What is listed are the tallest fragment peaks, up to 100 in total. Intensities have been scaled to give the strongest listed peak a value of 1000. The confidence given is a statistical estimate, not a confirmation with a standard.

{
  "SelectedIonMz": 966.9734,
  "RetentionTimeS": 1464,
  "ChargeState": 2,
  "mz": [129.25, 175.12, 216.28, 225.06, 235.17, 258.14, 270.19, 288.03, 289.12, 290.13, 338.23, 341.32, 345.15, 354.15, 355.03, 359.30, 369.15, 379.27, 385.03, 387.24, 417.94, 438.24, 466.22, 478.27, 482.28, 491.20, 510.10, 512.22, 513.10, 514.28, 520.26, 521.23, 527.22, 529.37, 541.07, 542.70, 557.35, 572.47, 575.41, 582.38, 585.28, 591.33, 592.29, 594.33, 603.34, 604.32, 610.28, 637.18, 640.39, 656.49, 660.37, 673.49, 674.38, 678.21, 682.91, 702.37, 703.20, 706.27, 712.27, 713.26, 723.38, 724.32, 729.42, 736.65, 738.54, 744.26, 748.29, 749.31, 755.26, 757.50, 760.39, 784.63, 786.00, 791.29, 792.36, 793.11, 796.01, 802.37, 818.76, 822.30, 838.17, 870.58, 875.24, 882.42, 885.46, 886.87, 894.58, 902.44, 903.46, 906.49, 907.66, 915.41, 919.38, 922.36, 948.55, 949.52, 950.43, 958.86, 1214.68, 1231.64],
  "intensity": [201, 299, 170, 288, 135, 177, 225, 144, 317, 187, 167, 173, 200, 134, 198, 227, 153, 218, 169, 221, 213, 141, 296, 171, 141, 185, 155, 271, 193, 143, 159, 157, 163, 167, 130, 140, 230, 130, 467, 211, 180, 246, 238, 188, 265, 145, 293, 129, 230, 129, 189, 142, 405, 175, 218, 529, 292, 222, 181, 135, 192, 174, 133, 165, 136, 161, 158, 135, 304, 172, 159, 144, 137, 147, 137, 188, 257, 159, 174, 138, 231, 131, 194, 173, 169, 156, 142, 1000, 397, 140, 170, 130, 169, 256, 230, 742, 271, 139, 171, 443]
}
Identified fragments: y4 = 491.20 | y5 +T = 592.29 | y11 = 1231.64 | b2 +HS = 225.06 | b3 +I = 338.23 | b4 +Q = 466.22 | b5 +H = 603.34 | b6 +V = 702.37 | y2-H2O = 258.14 | b5-H2O = 585.28 | a4 = 438.24 | a6 = 674.38 | b6 isotope = 703.20
Putative peptide: HSIQHVPGDIEQTSQEK - 98%
Modified residues: none; Share of listed intensity explained: 17%; Backbone bonds with an ion: 7 of 16; From protein: Rap guanine nucleotide exchange factor 6 (RAPGEF6, Q8TEU7); Neutral mass: 1931.932 Da; Order taken from the database: H1-S2, P7-Q12, S14-K17

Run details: Organism(s): Homo sapiens. Sample conditions: run type: fraction series; strain: HCCLM3; material: cultured cells; health: hepatocellular carcinoma; medium: DMEM with 10% fetal bovine serum; extract: whole-cell lysate tryptic peptides, high-pH reversed-phase fractionated; fraction: 2. Protein digestion was performed with trypsin. Measured on Q Exactive HF (HCD). Fragment m/z values are accurate only to about 0.5.